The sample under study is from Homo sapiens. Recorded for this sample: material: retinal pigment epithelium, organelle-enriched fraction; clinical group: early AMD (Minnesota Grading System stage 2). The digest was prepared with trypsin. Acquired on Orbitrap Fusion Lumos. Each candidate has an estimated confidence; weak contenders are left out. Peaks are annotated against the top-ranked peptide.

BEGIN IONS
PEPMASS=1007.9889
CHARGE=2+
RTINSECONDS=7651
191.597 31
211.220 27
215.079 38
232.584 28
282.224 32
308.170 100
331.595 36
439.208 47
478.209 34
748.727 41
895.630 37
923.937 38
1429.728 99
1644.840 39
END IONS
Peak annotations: 308.170 is b3, 439.208 is b4, 478.209 is y4, 1429.728 is y13
Best hit: VAHMM(ox)PDILLALTDDMGR [low, 60%]
Measured neutral mass: 2013.963 Da